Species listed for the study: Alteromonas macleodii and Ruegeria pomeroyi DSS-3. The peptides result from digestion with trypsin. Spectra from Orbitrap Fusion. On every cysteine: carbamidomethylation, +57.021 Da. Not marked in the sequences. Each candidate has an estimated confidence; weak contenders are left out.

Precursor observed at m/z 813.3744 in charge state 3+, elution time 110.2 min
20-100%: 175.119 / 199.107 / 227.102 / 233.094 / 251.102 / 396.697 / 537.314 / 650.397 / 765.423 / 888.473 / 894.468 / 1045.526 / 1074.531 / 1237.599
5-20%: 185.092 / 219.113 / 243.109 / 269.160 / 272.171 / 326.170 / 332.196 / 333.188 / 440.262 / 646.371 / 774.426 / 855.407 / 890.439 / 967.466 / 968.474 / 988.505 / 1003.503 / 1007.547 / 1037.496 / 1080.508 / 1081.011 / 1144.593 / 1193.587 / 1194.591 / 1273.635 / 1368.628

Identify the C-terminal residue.
Arginine (R)

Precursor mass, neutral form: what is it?
Subtract 1.00728 from the m/z and multiply the result by 3: 2437.101 Da.

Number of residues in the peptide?
It has 21 residues.

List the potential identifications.
DYPEVELSHMYADNGAMQLVR, confident, 99%

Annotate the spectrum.
- y1, 175.119
- int. NGA, 243.109
- a2, 251.102
- int. PEV, 326.170
- y5, 646.371
- y7, 774.426
- y8, 888.473
- y17++, 967.466
- y9, 1003.503
- y10, 1074.531
- y19++, 1080.508
- y19++ isotope, 1081.011
- y11, 1237.599
- y12, 1368.628
Probable co-eluting peptide: EMAADNKILGQFNLEDIPPAPR, 3+, precursor 813.75. Ions: y2 272.171, y4 440.262, y5 537.314, y6 650.397, y7 765.423, y8 894.468, y9 1007.547